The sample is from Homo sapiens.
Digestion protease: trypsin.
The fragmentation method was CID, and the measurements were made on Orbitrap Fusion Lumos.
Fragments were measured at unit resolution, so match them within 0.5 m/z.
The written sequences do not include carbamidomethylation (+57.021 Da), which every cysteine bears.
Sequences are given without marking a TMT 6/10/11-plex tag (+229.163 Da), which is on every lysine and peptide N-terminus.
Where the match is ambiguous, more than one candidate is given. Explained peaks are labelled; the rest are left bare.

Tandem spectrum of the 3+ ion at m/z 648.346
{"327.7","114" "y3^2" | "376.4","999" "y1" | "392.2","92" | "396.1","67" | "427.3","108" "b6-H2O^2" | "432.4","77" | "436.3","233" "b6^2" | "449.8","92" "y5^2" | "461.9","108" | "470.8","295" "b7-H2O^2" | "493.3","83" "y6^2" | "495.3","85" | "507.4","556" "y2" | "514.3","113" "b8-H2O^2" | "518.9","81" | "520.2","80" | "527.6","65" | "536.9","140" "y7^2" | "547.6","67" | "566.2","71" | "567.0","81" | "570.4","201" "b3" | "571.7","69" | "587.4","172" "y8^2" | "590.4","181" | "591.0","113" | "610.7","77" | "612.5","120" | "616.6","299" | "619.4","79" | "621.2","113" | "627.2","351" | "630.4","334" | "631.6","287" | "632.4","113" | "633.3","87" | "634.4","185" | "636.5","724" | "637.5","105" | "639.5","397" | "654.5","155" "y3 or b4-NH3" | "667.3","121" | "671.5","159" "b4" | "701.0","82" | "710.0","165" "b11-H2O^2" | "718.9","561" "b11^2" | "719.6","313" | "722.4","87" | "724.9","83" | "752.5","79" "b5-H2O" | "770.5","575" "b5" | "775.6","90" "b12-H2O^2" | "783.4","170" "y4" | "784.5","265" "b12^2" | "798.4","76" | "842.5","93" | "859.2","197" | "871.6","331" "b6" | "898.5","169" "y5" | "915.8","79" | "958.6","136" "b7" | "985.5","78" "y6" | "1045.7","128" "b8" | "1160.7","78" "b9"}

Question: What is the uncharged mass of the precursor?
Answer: 1942.016 Da, where the mass equals 3 times (m/z − 1.00728).

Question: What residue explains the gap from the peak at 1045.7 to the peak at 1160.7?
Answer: Spacing 115.0 -> aspartate (D), residue mass 115.0.

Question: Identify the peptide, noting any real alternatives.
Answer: NLLTVTSSDEM(+15.99)MK (high)

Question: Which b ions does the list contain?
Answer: b3, b4, b5, b6, b7, b8, b9, b11 and b12.

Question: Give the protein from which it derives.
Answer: DNA-dependent protein kinase catalytic subunit (PRKDC, P78527), residues 869 to 881.